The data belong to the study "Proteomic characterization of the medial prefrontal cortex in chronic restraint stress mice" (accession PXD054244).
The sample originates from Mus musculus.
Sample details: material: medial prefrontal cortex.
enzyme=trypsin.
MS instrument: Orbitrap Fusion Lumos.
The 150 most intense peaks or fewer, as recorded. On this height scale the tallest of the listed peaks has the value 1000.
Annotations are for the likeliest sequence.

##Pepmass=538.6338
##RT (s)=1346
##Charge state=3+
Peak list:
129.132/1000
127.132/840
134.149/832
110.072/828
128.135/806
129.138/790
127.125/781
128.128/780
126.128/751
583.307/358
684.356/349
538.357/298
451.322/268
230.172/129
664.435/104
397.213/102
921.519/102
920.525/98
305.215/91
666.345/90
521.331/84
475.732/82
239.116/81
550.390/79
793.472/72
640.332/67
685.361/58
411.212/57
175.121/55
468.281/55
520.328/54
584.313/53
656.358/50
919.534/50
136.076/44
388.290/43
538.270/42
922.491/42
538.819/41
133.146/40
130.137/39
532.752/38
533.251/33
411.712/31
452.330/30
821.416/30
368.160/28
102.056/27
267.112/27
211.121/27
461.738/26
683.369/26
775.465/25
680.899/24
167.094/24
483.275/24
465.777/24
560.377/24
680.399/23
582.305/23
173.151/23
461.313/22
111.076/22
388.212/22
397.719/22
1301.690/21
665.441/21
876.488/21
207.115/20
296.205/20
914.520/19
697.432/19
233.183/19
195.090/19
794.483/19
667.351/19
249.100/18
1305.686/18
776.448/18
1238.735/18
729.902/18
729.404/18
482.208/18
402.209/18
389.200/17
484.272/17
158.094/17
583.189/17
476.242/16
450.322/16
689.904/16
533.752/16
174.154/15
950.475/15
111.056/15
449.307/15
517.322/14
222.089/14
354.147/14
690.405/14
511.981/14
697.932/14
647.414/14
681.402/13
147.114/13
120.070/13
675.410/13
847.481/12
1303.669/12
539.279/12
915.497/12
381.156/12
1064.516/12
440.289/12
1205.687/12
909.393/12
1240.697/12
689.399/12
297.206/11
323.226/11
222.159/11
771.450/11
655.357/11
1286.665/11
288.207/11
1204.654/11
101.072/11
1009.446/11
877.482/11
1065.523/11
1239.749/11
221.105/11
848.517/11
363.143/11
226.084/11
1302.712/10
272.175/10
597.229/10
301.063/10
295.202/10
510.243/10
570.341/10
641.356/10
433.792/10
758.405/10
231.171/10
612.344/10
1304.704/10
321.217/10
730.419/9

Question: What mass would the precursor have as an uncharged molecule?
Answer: Take the m/z, subtract 1.00728, multiply what remains by 3, and you get 1612.880 Da.

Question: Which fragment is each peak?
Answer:
451.322: y1 +K(+304.21)
550.390: y2 +V
664.435: y3 +N
793.472: y4 +E
465.777: y5++ +H
468.281: b1 +(+304.21)-Y
583.307: b2 +D
684.356: b3 +T
821.416: b4 +H
411.212: b4++
475.732: b5++ +E
532.752: b6++ +N
647.414: y3-NH3
775.465: y4-H2O
776.448: y4-NH3
666.345: b3-H2O
402.209: b4-H2O++
440.289: a1
656.358: a3
211.121: TH-CO internal
221.105: TH-H2O internal
239.116: TH internal
249.100: HE-H2O internal
267.112: HE internal
363.143: HEN-H2O internal
368.160: THE internal
381.156: HEN internal
102.056: imm(E)
110.072: imm(H)
136.076: imm(Y)
305.215: cleaved tag
126.128: reporter
127.125: reporter
127.132: reporter
128.128: reporter
128.135: reporter
129.132: reporter
129.138: reporter
130.137: reporter
133.146: reporter
134.149: reporter
111.076: imm(H) M+1
411.712: b4++ M+1
452.330: y1 M+1
533.251: b6++ M+1
533.752: b6++ M+2
584.313: b2 M+1
665.441: y3 M+1
667.351: b3-H2O M+1
685.361: b3 M+1
794.483: y4 M+1

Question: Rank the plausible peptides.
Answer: (+304.21)-YDTHENVK(+304.21), probability 0.99

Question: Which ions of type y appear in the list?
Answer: y1, y2, y3, y4 and y5.

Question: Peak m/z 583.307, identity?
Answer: m/z 583.307 is due to b2, that is, the first 2 residues (YD), charge 1+.

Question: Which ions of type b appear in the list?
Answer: b1, b2, b3, b4, b5 and b6.